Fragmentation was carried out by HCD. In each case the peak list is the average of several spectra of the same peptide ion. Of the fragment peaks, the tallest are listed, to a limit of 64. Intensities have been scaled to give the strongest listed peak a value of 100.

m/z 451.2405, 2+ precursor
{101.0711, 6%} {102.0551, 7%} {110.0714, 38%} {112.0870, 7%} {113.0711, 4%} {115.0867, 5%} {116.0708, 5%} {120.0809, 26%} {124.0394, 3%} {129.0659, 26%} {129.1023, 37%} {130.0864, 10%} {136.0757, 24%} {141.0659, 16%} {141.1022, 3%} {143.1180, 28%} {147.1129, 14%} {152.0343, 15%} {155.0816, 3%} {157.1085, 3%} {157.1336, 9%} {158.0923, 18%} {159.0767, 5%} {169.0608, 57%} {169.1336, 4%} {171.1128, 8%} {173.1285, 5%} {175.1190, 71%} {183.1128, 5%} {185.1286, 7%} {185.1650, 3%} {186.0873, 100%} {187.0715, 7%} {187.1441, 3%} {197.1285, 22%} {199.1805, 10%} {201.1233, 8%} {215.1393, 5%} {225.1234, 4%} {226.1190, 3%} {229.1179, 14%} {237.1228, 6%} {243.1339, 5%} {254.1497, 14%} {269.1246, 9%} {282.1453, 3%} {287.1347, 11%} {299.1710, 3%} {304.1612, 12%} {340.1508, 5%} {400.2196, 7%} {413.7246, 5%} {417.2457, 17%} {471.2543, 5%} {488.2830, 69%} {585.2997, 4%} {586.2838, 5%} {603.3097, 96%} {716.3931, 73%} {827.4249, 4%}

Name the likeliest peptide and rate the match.
GQIDALER
Confidence: firm
Competing matches: none

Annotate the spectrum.
101.0711	imm Q
102.0551	imm E
112.0870	imm R-NH3
157.1085	y1-H2O+
157.1336	int. AL-CO
158.0923	a2+
159.0767	int. DA-CO
169.0608	b2-NH3+
175.1190	y1+
185.1286	int. AL
186.0873	b2+
187.0715	int. DA
201.1233	int. ID-CO
215.1393	int. LE-CO
225.1234	int. LE-H2O
229.1179	int. ID
243.1339	int. LE
282.1453	b3-NH3+
287.1347	y2-NH3+
299.1710	b3+
304.1612	y2+
400.2196	y3-NH3+
413.7246	y7-H2O++
417.2457	y3+
471.2543	y4-NH3+
488.2830	y4+
585.2997	y5-H2O+
586.2838	y5-NH3+
603.3097	y5+
716.3931	y6+
827.4249	y7-NH3+

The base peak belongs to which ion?
The peak at m/z 186.0873 comes from b2+, that is, the first 2 residues (GQ), charge 1+.

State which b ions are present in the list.
b2 and b3.

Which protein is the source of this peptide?
Transcriptional repressor FrmR (frmR, P0AAP3), residues 20 to 27.